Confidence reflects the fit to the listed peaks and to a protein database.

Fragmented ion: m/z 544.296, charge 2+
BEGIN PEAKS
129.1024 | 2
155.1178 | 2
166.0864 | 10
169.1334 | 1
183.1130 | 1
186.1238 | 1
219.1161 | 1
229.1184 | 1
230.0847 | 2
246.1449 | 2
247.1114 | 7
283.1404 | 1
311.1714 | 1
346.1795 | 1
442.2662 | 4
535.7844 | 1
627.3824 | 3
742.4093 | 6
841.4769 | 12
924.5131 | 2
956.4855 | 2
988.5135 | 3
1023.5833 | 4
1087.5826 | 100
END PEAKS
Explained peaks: b2-CH4SO+ = 183.1130; a2+ = 219.1161; y2-NH3+ = 229.1184; y2+ = 246.1449; b2+ = 247.1114; int(PVN) = 311.1714; b3+ = 346.1795; y4+ = 442.2662; prec-NH3++ = 535.7844; y6+ = 627.3824; y7+ = 742.4093; y8+ = 841.4769; y9-CH4SO+ = 924.5131; b9+ = 956.4855; y9+ = 988.5135; prec+ = 1087.5826
Shortlist:
1. VM(+15.99)VDGKPVNL: 0.99
Modified residues: oxidation on M2; Bonds covered: 7 of 9; Measured neutral mass: 1086.577 Da

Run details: Source organism: Homo sapiens. Sample conditions: run type: fraction series; strain: SK-N-MC expressing HLA-A*02:01; material: cells; health: Ewing sarcoma; treatment: untreated; extract: HLA class I peptides (bb7.2 immunoprecipitation); fraction: 10. Measurement was carried out with no protease digestion. MS instrument: Orbitrap Fusion.